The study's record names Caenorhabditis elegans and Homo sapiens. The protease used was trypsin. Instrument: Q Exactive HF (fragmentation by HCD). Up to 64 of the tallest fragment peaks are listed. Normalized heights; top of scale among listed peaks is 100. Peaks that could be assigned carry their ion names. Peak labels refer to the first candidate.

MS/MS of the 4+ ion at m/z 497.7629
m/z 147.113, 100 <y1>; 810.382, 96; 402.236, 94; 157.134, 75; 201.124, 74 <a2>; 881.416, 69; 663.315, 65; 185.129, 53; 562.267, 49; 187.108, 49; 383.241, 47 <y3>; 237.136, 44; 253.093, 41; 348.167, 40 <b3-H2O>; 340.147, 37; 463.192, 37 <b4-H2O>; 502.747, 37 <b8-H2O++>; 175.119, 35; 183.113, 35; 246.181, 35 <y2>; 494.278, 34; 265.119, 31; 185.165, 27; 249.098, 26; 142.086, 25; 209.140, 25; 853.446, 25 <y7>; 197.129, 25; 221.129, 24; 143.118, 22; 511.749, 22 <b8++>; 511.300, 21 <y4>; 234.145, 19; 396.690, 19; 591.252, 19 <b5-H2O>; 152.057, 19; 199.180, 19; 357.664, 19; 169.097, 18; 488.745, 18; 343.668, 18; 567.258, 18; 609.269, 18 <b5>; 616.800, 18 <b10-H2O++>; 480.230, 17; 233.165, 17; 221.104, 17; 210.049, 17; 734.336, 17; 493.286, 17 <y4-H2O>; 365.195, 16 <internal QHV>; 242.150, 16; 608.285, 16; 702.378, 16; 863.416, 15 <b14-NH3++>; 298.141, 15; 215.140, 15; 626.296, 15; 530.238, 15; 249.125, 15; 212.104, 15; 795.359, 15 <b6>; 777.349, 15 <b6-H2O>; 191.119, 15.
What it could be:
#1 EVHDQK[Carboxymethyl]VQLDNLQHVK: medium